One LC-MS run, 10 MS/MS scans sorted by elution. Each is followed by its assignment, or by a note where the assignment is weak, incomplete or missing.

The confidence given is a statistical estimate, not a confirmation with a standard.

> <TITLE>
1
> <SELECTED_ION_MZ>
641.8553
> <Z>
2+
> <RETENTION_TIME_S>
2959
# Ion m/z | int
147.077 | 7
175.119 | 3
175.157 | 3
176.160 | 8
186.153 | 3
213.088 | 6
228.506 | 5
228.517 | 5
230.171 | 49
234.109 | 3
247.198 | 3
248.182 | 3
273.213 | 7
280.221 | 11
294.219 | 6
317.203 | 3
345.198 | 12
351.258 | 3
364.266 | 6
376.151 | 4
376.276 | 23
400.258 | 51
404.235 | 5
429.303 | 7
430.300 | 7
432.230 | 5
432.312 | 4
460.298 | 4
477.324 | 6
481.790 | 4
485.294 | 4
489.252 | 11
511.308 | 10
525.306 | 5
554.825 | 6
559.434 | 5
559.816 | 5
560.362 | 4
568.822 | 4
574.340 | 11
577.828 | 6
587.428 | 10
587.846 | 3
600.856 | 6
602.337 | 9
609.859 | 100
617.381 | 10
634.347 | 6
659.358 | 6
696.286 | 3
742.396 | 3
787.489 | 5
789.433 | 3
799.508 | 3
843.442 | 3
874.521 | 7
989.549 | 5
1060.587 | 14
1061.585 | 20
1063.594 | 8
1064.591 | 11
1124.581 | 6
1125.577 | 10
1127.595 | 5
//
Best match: [+229.1629]-DSGIGM[+15.9949]TK[+229.1629]
Probability: 90%
Not ruled out: none close
Backbone bonds with an ion: 7 of 7; Precursor neutral mass: 1281.696 Da
Fragment assignments: 376.276: y1 | 477.324: y2 | 345.198: b1 | 432.230: b2 | 489.252: b3 | 602.337: b4 | 659.358: b5 | 460.298: y2-NH3 | 560.362: y3-CH4SO | 617.381: y4-CH4SO | 787.489: y6-CH4SO | 874.521: y7-CH4SO | 742.396: b6-CH4SO | 843.442: b7-CH4SO | 317.203: a1 | 404.235: a2 | 574.340: a4 | 609.859: precursor-CH4SO^2 | 230.171: intact tag

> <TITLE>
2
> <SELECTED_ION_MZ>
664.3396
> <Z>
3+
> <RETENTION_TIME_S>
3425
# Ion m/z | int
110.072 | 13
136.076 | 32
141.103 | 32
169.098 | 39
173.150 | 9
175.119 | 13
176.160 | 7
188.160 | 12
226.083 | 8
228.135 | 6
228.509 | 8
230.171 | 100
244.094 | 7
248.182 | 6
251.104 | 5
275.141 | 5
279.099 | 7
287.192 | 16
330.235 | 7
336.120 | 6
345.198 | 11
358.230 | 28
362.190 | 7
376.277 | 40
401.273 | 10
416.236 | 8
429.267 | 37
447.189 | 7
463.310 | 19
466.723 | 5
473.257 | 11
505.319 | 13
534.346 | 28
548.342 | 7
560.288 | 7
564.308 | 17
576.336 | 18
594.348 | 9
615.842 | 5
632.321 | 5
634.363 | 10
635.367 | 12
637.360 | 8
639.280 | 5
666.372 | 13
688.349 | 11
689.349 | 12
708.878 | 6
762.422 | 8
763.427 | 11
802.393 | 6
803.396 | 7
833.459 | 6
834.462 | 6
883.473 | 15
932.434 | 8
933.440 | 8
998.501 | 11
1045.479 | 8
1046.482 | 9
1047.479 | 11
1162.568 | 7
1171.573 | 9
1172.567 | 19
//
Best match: [+229.1629]-DQSQNENLAQEEK[+229.1629]
Probability: 99%
Not ruled out: none close
Backbone bonds with an ion: 11 of 12; Precursor neutral mass: 1989.997 Da
Fragment assignments: 376.277: y1 | 505.319: y2 | 634.363: y3 | 762.422: y4 | 833.459: y5 | 345.198: b1 | 473.257: b2 | 560.288: b3 | 688.349: b4 | 802.393: b5 | 1045.479: b7 | 230.171: intact tag | 834.462: y5 iso1 | 1046.482: b7 iso1 | 1047.479: b7 iso2

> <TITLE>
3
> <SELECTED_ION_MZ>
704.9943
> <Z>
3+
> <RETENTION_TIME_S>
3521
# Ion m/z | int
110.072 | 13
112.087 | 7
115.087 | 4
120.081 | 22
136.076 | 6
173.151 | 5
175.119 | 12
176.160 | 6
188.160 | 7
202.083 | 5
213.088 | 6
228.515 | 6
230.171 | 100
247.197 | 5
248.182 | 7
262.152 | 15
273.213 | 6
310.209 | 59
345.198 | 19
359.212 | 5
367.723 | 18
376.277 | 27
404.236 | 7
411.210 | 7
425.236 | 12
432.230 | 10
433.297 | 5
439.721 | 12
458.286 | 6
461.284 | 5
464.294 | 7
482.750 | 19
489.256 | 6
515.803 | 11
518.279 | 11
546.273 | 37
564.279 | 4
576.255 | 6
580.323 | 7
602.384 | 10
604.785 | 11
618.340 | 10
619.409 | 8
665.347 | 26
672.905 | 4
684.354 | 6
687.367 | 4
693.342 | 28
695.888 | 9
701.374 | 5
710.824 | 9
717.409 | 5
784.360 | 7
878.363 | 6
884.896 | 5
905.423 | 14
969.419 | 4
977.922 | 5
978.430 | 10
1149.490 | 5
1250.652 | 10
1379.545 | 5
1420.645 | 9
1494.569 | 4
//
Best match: [+229.1629]-DSNFPDEDDDDSRK[+229.1629]
Probability: 99%
Not ruled out: none close
Backbone bonds with an ion: 10 of 13; Precursor neutral mass: 2111.961 Da
Fragment assignments: 376.277: y1 | 619.409: y3 | 310.209: y3^2 | 367.723: y4^2 | 425.236: y5^2 | 482.750: y6^2 | 604.785: y8^2 | 1420.645: y10 | 710.824: y10^2 | 784.360: y11^2 | 884.896: y13^2 | 345.198: b1 | 432.230: b2 | 546.273: b3 | 693.342: b4 | 905.423: b6 | 1149.490: b8 | 1379.545: b10 | 1494.569: b11 | 602.384: y3-NH3 | 717.409: y4-NH3 | 359.212: y4-NH3^2 | 404.236: a2 | 518.279: a3 | 665.347: a4 | 202.083: internal-SN | 213.088: internal-PD | 112.087: immonium R-NH3 | 120.081: immonium F | 230.171: intact tag

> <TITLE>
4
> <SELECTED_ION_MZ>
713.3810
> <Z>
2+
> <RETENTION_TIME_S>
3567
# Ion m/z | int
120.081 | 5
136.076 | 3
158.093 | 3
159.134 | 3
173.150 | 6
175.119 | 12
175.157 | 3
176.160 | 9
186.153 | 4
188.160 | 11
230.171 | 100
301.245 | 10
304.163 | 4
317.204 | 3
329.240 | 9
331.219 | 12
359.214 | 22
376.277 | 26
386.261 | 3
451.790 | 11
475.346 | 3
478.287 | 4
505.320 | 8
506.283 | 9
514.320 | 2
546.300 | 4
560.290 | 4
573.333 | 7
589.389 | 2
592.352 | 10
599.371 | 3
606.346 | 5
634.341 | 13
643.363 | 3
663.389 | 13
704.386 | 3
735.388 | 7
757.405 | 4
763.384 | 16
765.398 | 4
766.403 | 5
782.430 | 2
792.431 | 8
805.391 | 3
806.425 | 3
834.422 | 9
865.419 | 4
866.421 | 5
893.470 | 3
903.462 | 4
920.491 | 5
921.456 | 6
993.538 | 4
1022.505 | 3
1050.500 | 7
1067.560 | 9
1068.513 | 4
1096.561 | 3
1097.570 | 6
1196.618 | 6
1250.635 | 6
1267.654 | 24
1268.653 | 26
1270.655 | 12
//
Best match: [+229.1629]-EFQEASEK[+229.1629]
Probability: 99%
Not ruled out: none close
Backbone bonds with an ion: 7 of 7; Precursor neutral mass: 1424.747 Da
Fragment assignments: 376.277: y1 | 505.320: y2 | 592.352: y3 | 663.389: y4 | 792.431: y5 | 920.491: y6 | 1067.560: y7 | 359.214: b1 | 506.283: b2 | 634.341: b3 | 763.384: b4 | 834.422: b5 | 921.456: b6 | 1050.500: b7 | 903.462: y6-NH3 | 331.219: a1 | 478.287: a2 | 606.346: a3 | 735.388: a4 | 806.425: a5 | 1022.505: a7 | 704.386: precursor-H2O^2 | 120.081: immonium F | 230.171: intact tag
Likely co-fragmented peptide: [+229.1629]-VGGAENYEK[+229.1629] (2+, m/z 712.89): 386.261: b2 | 514.320: b4 | 643.363: b5 | 757.405: b6 | 782.430: y4

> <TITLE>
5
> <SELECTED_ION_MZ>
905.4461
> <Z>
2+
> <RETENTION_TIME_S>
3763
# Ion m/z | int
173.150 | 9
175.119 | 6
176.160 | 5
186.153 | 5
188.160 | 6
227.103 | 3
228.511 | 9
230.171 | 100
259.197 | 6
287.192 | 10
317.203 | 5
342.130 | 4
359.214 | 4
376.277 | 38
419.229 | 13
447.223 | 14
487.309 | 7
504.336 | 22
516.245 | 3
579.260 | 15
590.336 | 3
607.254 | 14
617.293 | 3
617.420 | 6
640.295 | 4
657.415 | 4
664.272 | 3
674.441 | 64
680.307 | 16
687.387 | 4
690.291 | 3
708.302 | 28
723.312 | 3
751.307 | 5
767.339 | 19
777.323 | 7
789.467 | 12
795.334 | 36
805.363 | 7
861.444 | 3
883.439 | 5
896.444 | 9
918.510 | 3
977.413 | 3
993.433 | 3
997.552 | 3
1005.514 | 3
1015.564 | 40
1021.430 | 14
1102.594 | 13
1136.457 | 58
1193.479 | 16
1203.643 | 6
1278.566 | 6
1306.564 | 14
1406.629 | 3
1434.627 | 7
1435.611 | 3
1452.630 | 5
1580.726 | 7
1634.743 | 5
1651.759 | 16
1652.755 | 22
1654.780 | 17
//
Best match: [+229.1629]-GC[+57.0215]C[+57.0215]TSPEDGLQK[+229.1629]
Probability: 99%
Not ruled out: none close
Backbone bonds with an ion: 11 of 11; Precursor neutral mass: 1808.878 Da
Fragment assignments: 376.277: y1 | 504.336: y2 | 617.420: y3 | 674.441: y4 | 789.467: y5 | 918.510: y6 | 1015.564: y7 | 1102.594: y8 | 1203.643: y9 | 287.192: b1 | 447.223: b2 | 607.254: b3 | 708.302: b4 | 795.334: b5 | 1021.430: b7 | 1136.457: b8 | 1193.479: b9 | 1306.564: b10 | 1434.627: b11 | 487.309: y2-NH3 | 657.415: y4-NH3 | 997.552: y7-H2O | 690.291: b4-H2O | 777.323: b5-H2O | 259.197: a1 | 419.229: a2 | 579.260: a3 | 680.307: a4 | 767.339: a5 | 993.433: a7 | 1278.566: a10 | 1406.629: a11 | 896.444: precursor-H2O^2 | 227.103: internal-PE | 342.130: internal-PED | 640.295: internal-PEDGLQ | 230.171: intact tag

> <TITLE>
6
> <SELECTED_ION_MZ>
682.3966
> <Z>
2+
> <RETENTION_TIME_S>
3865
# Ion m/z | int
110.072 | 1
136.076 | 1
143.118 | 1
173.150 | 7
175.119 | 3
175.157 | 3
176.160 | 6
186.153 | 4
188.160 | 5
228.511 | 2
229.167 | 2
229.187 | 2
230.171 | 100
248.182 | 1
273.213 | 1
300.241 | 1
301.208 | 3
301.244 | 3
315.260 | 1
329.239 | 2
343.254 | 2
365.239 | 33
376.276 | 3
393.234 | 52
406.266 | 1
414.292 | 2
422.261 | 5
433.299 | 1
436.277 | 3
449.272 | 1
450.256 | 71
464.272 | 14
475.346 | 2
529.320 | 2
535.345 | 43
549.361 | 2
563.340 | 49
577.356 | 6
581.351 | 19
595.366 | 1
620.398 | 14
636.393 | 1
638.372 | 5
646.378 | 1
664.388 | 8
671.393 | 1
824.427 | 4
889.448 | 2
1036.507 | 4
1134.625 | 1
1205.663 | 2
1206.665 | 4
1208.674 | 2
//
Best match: [+229.1629]-LADSTGDVK[+229.1629]
Probability: 90%
Not ruled out: none close
Backbone bonds with an ion: 5 of 8; Precursor neutral mass: 1362.779 Da
Fragment assignments: 376.276: y1 | 475.346: y2 | 343.254: b1 | 414.292: b2 | 529.320: b3 | 889.448: b7 | 315.260: a1 | 230.171: intact tag

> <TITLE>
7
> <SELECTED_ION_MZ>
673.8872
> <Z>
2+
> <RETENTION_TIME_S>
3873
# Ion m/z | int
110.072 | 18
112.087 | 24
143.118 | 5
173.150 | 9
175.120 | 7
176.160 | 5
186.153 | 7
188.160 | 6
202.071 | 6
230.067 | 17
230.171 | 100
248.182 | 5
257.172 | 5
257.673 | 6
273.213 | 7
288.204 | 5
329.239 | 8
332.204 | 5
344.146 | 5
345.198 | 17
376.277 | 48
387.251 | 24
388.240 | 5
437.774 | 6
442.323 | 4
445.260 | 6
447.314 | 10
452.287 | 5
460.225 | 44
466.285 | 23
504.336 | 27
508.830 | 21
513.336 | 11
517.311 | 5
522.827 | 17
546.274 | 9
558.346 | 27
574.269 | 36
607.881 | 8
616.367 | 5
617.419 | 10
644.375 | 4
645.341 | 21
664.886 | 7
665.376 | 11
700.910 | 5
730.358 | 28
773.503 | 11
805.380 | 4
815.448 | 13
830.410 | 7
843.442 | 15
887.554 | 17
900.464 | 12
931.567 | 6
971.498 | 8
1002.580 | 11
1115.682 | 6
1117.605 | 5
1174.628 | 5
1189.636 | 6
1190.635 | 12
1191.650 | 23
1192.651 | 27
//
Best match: [+229.1629]-DDNVGLGAK[+229.1629]
Probability: 99%
Not ruled out: none close
Backbone bonds with an ion: 7 of 8; Precursor neutral mass: 1345.760 Da
Fragment assignments: 376.277: y1 | 447.314: y2 | 504.336: y3 | 617.419: y4 | 773.503: y6 | 887.554: y7 | 1002.580: y8 | 345.198: b1 | 460.225: b2 | 574.269: b3 | 730.358: b5 | 843.442: b6 | 900.464: b7 | 971.498: b8 | 546.274: a3 | 815.448: a6 | 664.886: precursor-H2O^2 | 665.376: precursor-NH3^2 | 230.171: intact tag

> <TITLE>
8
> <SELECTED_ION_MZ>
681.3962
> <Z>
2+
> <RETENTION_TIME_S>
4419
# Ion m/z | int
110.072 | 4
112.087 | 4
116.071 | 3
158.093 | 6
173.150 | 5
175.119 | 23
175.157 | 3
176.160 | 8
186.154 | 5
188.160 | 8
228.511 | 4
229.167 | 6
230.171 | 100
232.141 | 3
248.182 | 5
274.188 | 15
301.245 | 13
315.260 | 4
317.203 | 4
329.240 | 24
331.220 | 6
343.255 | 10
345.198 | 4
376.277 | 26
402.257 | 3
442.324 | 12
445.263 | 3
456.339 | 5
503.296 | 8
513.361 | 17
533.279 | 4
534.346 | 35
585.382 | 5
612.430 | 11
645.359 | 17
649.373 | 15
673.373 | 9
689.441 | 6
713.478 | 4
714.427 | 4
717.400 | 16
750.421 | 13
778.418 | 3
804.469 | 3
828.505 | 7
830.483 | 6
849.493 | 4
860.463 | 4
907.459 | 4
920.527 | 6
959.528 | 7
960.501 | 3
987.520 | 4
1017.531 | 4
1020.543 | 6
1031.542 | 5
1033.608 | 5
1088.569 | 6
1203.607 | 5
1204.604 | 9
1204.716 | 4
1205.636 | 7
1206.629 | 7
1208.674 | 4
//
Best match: [+229.1629]-SQIDALEK[+229.1629]
Probability: 80%
Not ruled out: none close
Precursor neutral mass: 1360.778 Da
Fragment assignments: 376.277: y1 | 689.441: y4 | 804.469: y5 | 317.203: b1 | 445.263: b2 | 673.373: b4 | 230.171: intact tag

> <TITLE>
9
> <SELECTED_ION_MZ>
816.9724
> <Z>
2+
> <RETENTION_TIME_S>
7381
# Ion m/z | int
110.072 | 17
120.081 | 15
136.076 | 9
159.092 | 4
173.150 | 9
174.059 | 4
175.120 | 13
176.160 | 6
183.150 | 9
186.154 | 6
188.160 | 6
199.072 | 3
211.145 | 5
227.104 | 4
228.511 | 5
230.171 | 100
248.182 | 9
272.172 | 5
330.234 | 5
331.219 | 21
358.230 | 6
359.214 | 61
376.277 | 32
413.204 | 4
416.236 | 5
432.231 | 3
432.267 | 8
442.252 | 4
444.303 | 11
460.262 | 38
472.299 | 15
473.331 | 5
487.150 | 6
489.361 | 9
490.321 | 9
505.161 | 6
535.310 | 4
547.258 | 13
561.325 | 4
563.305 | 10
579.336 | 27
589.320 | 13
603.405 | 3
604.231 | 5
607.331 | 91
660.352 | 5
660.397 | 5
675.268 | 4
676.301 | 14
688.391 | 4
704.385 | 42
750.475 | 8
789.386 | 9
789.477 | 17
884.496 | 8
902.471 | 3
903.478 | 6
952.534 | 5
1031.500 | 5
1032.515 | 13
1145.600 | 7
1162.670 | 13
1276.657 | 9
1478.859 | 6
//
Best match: [+229.1629]-SDDEIIEIIK[+229.1629]
Probability: 90%
Not ruled out: none close
Backbone bonds with an ion: 7 of 9; Precursor neutral mass: 1631.930 Da
Fragment assignments: 376.277: y1 | 489.361: y2 | 432.231: b2 | 547.258: b3 | 676.301: b4 | 789.386: b5 | 902.471: b6 | 230.171: intact tag

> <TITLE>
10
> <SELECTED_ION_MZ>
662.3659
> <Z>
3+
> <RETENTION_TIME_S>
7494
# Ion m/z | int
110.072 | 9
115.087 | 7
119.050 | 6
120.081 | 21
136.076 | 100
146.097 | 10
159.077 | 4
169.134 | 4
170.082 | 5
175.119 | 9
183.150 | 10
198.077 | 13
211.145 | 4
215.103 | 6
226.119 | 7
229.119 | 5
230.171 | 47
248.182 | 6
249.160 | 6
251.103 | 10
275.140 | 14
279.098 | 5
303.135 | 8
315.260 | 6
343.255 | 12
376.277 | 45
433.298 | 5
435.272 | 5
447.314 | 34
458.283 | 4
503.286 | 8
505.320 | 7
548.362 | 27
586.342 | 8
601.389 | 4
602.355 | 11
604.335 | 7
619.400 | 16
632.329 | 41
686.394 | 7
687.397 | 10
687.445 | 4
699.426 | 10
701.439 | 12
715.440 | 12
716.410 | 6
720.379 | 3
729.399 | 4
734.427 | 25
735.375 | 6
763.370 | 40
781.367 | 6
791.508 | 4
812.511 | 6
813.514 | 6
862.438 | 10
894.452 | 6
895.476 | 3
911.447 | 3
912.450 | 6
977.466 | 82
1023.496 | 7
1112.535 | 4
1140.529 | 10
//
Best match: [+229.1629]-LDQLIYVPLPDENAR
Probability: 99%
Not ruled out: none close
Backbone bonds with an ion: 6 of 14; Precursor neutral mass: 1984.076 Da
Fragment assignments: 175.119: y1 | 343.255: b1 | 458.283: b2 | 586.342: b3 | 699.426: b4 | 812.511: b5 | 315.260: a1 | 136.076: immonium Y | 230.171: intact tag | 813.514: b5 iso1

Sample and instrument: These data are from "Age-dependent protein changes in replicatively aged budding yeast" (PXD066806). Material from Saccharomyces cerevisiae was analysed. The study asks which nuclear proteins change in abundance in the earliest stages of replicative aging in budding yeast. Nuclei from young daughter cells (about 0-2 generations) and moderately aged mother cells (about 6-7 generations) from mini-chemostat aging devices were compared by TMT proteomics, with 5 biological replicates per group multiplexed together. The sample: strain: BY4743 (diploid); material: isolated nuclei. The sample was digested using trypsin. Measured on Q Exactive.